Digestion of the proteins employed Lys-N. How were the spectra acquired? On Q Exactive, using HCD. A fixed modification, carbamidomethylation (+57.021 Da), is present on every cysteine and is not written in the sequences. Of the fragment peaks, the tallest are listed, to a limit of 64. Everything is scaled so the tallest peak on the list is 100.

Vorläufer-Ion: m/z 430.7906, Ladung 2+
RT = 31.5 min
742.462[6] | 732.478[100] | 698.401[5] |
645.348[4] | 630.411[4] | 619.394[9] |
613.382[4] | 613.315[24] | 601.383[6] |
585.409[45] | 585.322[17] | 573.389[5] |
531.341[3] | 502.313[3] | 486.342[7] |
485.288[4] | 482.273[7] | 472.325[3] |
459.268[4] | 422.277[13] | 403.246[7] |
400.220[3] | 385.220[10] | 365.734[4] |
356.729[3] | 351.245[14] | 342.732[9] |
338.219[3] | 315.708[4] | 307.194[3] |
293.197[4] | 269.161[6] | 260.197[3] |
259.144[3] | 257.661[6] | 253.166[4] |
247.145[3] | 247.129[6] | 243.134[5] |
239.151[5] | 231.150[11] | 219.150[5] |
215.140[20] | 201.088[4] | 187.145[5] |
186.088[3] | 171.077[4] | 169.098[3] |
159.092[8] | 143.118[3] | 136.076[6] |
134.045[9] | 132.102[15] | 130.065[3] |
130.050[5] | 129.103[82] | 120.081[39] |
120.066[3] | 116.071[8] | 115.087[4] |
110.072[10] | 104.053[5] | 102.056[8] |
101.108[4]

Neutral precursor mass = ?
It comes to 859.567 Da, via (m/z − 1.00728) × 2.

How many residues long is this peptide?
The peptide is 7 residues long.

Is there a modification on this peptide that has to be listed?
No.

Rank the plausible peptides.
{"KFVRVVL": "99%"}

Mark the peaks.
732.478,y6
585.409,y5
120.081,imm F
132.102,y1
422.277,precursor-NH3++
403.246,int FVR
486.342,y4
257.661,b4-NH3++
315.708,b5++
613.382,b5-NH3
101.108,a1
630.411,b5
259.144,b2-NH3
502.313,int FVRV
307.194,b5-NH3++
531.341,b4
356.729,b6-NH3++